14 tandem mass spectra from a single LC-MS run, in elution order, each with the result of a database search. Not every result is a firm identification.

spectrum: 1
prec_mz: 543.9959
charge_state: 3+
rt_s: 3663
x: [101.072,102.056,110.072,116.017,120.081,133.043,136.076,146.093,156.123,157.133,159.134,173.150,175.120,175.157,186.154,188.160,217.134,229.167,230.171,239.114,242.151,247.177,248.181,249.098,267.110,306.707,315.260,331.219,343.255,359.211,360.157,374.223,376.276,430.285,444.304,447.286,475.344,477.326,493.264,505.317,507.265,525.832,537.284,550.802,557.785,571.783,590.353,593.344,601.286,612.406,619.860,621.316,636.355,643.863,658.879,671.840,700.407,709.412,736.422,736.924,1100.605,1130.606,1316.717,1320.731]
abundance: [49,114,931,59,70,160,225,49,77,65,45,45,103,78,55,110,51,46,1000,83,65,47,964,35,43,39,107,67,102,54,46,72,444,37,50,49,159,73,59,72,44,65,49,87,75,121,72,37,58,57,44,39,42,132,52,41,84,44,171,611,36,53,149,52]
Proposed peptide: [TMT6plex]-ITYEC[Carbamidomethyl]K[TMT6plex]K[TMT6plex] as its M+1 isotope
ID confidence: 0.45
Explained peaks:
E immonium	102.056
C(cam) immonium	133.043
Y immonium	136.076
whole tag	230.171
a1	315.260
b1	343.255
y1	376.276
b2	444.304
y3++	447.286
y5++	593.344
y6++	643.863

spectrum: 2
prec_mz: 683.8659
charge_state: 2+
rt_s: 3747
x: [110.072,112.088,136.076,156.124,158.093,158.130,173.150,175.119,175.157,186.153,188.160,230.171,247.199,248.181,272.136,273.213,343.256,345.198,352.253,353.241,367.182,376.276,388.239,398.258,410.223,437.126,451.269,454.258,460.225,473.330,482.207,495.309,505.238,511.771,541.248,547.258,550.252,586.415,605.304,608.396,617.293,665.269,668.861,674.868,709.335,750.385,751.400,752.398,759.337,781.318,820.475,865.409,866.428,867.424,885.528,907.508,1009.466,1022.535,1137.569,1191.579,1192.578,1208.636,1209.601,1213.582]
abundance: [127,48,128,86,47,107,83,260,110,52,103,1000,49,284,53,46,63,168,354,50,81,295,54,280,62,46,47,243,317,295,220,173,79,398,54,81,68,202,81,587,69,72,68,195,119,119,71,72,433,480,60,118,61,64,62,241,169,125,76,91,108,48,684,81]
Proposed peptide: none found

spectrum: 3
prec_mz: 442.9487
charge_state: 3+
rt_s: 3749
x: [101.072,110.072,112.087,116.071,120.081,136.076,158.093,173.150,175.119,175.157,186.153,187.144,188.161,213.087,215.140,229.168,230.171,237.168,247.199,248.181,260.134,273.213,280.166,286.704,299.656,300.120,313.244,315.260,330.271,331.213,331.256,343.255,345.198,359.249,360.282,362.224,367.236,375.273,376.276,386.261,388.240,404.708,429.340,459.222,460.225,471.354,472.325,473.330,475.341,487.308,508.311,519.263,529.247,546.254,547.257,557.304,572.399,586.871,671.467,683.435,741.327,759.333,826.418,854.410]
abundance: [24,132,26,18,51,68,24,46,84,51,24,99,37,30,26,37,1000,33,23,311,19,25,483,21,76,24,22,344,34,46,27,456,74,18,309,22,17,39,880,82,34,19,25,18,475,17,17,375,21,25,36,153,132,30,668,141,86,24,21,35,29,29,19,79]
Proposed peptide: TLK[TMT6plex]VVPEGVR
ID confidence: 0.50
Explained peaks:
R-NH3 immonium	112.087
y1-NH3	158.093
y1	175.119
a2	187.144
b2	215.140
whole tag	230.171
b3++	286.704
y3	331.213
y5	557.304
b3	572.399
b4	671.467

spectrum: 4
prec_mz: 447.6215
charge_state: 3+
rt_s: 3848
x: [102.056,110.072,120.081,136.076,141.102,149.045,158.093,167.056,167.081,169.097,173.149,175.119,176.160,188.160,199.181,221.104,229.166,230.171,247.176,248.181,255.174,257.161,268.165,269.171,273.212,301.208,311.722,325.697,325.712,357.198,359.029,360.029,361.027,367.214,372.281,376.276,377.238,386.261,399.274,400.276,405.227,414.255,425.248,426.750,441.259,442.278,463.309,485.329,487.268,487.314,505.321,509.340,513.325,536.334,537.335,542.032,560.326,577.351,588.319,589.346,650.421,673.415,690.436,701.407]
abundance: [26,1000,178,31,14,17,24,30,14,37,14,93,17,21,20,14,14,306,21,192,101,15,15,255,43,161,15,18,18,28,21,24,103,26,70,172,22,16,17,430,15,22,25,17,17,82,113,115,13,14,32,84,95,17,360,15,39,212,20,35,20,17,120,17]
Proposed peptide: [TMT6plex]-AVHILNSK[TMT6plex] as its M+1 isotope
ID confidence: 0.99
Chemical formula: C55[13C]8H108N14[15N]2O15 | Matched intensity: 66%
Explained peaks:
H immonium	110.072
whole tag	230.171
b3++	269.171
a1	273.212
b1	301.208
b4++	325.712
a2	372.281
y1	376.276
b2	400.276
y2	463.309
a3	509.340
b3	537.335
y3-NH3	560.326
y3	577.351
b4	650.421
y4-NH3	673.415
y4	690.436

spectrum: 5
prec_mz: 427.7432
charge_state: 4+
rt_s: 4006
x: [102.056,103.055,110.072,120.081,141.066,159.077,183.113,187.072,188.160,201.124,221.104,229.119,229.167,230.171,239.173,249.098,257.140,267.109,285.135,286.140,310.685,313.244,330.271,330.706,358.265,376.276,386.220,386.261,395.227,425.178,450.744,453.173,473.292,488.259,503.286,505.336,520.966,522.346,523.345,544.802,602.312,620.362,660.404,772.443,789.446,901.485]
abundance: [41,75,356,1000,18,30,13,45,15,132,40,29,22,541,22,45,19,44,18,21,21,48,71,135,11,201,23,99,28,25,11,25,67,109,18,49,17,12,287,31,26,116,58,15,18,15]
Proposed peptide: FK[TMT6plex]DLGEEHFK[TMT6plex]
ID confidence: 0.99
Chemical formula: C74[13C]8H124N16[15N]2O21 | Matched intensity: 88%
Explained peaks:
E immonium	102.056
H immonium	110.072
F immonium	120.081
internal GE-CO	159.077
internal GE	187.072
internal DL-CO	201.124
internal DL	229.119
whole tag	230.171
internal EH-H2O	249.098
internal HF-CO	257.140
internal EH	267.109
internal HF	285.135
internal DLG	286.140
b3++	310.685
y3++	330.706
y1-H2O	358.265
y1	376.276
y4-H2O++	386.220
y4++	395.227
y5-H2O++	450.744
internal GEEH	453.173
internal K[TMT6plex]D	473.292
y6++	488.259
b2	505.336
y9+++	520.966
y2	523.345
y7++	544.802
y8++	602.312
b3	620.362
y3	660.404
y4	789.446

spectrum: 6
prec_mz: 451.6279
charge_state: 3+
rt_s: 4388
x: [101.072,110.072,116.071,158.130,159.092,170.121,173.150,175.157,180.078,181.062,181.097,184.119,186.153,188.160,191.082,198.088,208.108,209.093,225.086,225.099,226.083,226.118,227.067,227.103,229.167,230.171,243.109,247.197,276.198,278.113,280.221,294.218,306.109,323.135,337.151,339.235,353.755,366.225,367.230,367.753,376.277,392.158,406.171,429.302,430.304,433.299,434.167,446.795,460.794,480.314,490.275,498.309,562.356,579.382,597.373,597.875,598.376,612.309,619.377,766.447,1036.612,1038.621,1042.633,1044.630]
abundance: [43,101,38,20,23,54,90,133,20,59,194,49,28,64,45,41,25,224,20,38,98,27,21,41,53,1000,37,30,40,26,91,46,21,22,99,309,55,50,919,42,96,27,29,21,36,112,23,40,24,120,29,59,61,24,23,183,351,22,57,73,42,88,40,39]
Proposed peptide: [TMT6plex]-HLPELRK[TMT6plex] as its M+2 isotope
ID confidence: 0.35
Explained peaks:
H immonium	110.072
b1++	184.119
whole tag	230.171
a1	339.235
b1	367.230
y1	376.277
b2	480.314

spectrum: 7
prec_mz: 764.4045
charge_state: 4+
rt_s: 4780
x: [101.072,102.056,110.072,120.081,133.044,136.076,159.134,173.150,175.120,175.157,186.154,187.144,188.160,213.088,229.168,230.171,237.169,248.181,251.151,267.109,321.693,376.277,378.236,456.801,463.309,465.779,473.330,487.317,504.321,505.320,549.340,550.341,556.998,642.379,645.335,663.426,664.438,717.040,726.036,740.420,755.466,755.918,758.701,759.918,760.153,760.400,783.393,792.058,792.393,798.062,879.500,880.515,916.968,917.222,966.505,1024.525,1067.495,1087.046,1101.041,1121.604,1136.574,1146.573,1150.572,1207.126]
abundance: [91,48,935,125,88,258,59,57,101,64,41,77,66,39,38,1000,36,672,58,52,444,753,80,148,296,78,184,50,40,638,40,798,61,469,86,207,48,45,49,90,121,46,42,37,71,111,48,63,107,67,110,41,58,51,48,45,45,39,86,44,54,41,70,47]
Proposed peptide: [TMT6plex]-MPC[Carbamidomethyl]AEDYLSLILNRLC[Carbamidomethyl]VLHEK[TMT6plex] with a sodium ion in place of a proton (+21.982 Da); the site is not settled
ID confidence: 0.40
Explained peaks:
E immonium	102.056
H immonium	110.072
C(cam) immonium	133.044
Y immonium	136.076
whole tag	230.171
internal LH	251.151
internal HE	267.109
y3++	321.693
y1	376.277
y4++	378.236
y2	505.320
y3	642.379
y4	755.466
parent-NH3++++	760.153
parent-NH3++++ iso1	760.400
b16++	1101.041
b17++	1150.572
b18++	1207.126

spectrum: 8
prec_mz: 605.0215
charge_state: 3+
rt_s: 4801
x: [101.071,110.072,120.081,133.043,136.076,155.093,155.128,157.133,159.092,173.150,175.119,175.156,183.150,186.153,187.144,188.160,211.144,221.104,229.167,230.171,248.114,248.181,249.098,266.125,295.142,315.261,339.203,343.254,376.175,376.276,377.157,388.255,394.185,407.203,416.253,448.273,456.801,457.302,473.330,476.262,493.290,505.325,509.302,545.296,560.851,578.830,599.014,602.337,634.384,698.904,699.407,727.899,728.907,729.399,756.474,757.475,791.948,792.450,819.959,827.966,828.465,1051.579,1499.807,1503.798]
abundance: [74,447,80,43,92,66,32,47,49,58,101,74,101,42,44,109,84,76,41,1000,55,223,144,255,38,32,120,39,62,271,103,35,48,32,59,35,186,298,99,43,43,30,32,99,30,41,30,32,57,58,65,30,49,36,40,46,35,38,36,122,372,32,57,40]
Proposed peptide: [TMT6plex]-WEFC[Carbamidomethyl]NLK[TMT6plex]K[TMT6plex] as its M+1 isotope
ID confidence: 0.60
Explained peaks:
F immonium	120.081
C(cam) immonium	133.043
W immonium	159.092
whole tag	230.171
y1	376.276
a1	388.255
b1	416.253
b2	545.296
y5++	560.851
parent-NH3+++	599.014
y6++	634.384
y7++	698.904
y7++ iso1	699.407

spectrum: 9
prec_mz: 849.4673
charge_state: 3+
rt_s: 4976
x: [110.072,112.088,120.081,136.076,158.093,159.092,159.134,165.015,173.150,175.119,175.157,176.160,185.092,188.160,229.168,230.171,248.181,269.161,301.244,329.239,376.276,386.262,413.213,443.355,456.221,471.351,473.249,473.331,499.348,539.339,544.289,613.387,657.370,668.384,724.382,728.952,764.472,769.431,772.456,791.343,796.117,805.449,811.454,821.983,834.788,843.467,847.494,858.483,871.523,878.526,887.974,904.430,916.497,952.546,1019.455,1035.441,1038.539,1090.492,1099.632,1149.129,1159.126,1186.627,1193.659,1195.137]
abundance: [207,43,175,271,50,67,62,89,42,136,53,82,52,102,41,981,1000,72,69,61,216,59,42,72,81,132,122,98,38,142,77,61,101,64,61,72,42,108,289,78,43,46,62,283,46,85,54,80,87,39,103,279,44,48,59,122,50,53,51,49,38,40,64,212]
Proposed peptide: K[TMT6plex]IWDVVEK[TMT6plex]ADIGC[Carbamidomethyl]TPGSGR
ID confidence: 0.70
Other possibilities: [TMT6plex]-KIWDVVEK[TMT6plex]ADIGC[Carbamidomethyl]TPGSGR (0.25)
Explained peaks under the best match:
R-NH3 immonium	112.088
y1-NH3	158.093
W immonium	159.092
y1	175.119
whole tag	230.171
a2	443.355
y5-NH3	456.221
b2	471.351
y5	473.249
y12++	724.382
b8++	728.952
b9++	764.472
b4	772.456
y8	791.343
b10++	821.983
parent-H2O+++	843.467
b5	871.523
b11++	878.526
y15++	887.974
y9	904.430
y10	1019.455
y17++	1038.539
y11	1090.492
b7	1099.632
b17-H2O++	1149.129
b18++	1186.627

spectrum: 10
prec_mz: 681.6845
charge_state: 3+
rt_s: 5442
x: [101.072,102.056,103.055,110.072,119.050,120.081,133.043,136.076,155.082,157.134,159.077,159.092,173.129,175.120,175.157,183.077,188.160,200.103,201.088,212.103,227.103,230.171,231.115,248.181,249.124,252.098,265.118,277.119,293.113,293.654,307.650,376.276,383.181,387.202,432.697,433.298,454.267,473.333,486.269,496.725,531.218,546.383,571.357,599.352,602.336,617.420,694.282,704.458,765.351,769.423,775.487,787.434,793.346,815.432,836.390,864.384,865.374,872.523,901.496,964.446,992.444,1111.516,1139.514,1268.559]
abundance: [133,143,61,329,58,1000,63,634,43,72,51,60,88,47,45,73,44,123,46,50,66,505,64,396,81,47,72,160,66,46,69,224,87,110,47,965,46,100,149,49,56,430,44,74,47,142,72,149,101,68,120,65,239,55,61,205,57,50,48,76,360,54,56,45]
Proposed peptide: DSGRDYVAQFEASALGK[TMT6plex]
ID confidence: 0.99
Chemical formula: C86[13C]4H140N23[15N]O30 | Matched intensity: 70%
Explained peaks:
Q immonium	101.072
E immonium	102.056
F immonium	120.081
Y immonium	136.076
internal AS	159.077
internal EA-H2O	183.077
internal AQ	200.103
internal EA	201.088
whole tag	230.171
internal FE-CO	249.124
internal FE	277.119
y1	376.276
b8++	432.697
y2	433.298
b9++	496.725
b5	531.218
y3	546.383
y4	617.420
b6	694.282
y5	704.458
a7	765.351
y6	775.487
b7	793.346
a8	836.390
b8	864.384
a9	964.446
b9	992.444
a10	1111.516
b10	1139.514
b11	1268.559

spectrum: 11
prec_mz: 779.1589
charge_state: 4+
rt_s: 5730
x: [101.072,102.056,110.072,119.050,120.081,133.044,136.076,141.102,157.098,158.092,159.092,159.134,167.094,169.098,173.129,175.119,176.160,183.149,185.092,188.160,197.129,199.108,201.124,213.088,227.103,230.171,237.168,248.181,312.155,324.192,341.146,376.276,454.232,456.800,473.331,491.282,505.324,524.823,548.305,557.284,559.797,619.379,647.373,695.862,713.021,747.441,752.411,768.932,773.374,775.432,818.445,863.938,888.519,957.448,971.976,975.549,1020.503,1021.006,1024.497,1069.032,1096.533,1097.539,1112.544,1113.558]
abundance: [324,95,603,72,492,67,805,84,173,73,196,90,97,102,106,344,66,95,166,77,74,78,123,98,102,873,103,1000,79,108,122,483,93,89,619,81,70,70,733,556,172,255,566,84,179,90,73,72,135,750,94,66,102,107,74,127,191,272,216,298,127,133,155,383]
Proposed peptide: [TMT6plex]-GFGGVQISPPSENAVITDPSRPWWER as its M+2 isotope
ID confidence: 0.90
Chemical formula: C138[13C]4H212N37[15N]O41 | Matched intensity: 53%
Explained peaks:
Q immonium	101.072
E immonium	102.056
F immonium	120.081
y1-NH3	158.092
W immonium	159.092
y1	175.119
whole tag	230.171
b3	491.282
b4	548.305
y8++	557.284
a5	619.379
b5	647.373
y18+++	713.021
a6	747.441
y5	773.374
b6	775.432
y14++	863.938
b7	888.519
y16++	971.976
b8	975.549
y17++	1020.503
y17++ iso1	1021.006
y18++	1069.032
y8-NH3	1096.533
y8-NH3 iso1	1097.539
y19++	1112.544
y8	1113.558

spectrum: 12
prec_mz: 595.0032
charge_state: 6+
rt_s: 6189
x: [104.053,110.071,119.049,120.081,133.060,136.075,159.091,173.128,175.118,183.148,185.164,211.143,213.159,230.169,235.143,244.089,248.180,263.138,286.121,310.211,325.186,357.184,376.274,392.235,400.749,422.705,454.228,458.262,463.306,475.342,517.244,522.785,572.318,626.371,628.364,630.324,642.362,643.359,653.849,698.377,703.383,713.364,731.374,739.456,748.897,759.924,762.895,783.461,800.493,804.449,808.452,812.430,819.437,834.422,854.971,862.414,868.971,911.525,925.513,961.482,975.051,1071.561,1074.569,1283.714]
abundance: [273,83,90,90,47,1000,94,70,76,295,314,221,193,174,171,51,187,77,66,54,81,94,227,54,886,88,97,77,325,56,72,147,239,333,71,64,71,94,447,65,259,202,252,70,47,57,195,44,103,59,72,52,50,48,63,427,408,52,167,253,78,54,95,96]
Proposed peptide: [TMT6plex]-IVLLDESFHPLNELVPLVYVEDPK[TMT6plex]GNR as its M+1 isotope
ID confidence: 0.99
Chemical formula: C159[13C]8H265N37[15N]2O46 | Matched intensity: 59%
Explained peaks:
H immonium	110.071
F immonium	120.081
Y immonium	136.075
y1	175.118
internal PL-CO	183.148
internal VL-CO	185.164
internal PL	211.143
internal VL	213.159
whole tag	230.169
internal VY-CO	235.143
internal VY	263.138
internal LVP	310.211
internal PLN	325.186
y5-NH3++	392.235
y5++	400.749
internal PLNE	454.228
y6++	458.262
y7++	522.785
y8++	572.318
b9++	642.362
y9++	653.849
y10++	703.383
y11++	759.924
y5-NH3	783.461
y5	800.493
b12++	804.449
y12++	808.452
b13++	868.971
b14++	925.513
b15++	975.051
b9	1283.714

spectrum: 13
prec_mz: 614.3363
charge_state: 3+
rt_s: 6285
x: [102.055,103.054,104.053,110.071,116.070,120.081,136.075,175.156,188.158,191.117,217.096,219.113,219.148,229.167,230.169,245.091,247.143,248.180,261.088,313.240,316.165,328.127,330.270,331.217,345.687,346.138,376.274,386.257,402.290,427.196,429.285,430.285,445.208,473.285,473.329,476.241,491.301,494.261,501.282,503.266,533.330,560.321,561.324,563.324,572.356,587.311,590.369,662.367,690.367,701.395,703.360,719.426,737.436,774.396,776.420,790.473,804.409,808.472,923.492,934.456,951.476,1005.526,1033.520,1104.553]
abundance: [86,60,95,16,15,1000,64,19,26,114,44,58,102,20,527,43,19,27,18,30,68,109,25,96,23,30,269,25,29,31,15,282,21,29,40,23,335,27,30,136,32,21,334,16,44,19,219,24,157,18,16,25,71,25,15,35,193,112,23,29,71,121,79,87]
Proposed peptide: no peptide assigned

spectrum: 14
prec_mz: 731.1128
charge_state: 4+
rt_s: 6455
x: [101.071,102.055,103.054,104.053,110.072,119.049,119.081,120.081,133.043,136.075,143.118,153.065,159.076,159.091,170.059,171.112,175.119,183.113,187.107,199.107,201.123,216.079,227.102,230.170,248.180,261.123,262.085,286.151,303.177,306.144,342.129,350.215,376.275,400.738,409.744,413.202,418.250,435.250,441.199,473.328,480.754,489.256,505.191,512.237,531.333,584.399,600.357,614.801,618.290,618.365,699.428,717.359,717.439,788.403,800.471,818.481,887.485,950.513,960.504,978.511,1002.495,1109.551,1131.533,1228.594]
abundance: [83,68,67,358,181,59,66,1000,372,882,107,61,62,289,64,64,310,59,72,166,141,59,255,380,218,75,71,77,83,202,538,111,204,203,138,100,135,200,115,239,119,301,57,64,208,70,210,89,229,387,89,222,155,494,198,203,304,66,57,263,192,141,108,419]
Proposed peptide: [TMT6plex]-STLSVTC[Carbamidomethyl]M[Oxidation]VTGFYPEDVAVEWQR as its M+1 isotope
ID confidence: 0.99
Chemical formula: C126[13C]4H199N30[15N]O41S2 | Matched intensity: 76%
Explained peaks:
Q immonium	101.071
E immonium	102.055
M immonium	104.053
F immonium	120.081
C(cam) immonium	133.043
Y immonium	136.075
internal VA-CO	143.118
internal TG	159.076
W immonium	159.091
internal VA	171.112
y1	175.119
internal LS-H2O	183.113
internal SV	187.107
internal PE-CO	199.107
internal LS	201.123
internal PE	227.102
whole tag	230.170
internal YP	261.123
internal TC[Carbamidomethyl]	262.085
y2-NH3	286.151
y2	303.177
internal TGF	306.144
internal PED	342.129
b2	418.250
internal PEDV	441.199
y3	489.256
internal YPED	505.191
internal PEDVA	512.237
b3	531.333
b4-H2O	600.357
y10++	614.801
b4	618.365
b5-H2O	699.428
b5	717.439
y6	788.403
b6-H2O	800.471
b6	818.481
a7	950.513
b7-H2O	960.504
b7	978.511
y8	1002.495
y9	1131.533
y10	1228.594

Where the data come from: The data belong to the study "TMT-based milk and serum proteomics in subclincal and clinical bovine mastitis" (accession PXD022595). The sample material stems from Bos taurus. Sample details: material: serum. The proteins had been digested by trypsin. The spectra were recorded on Q Exactive.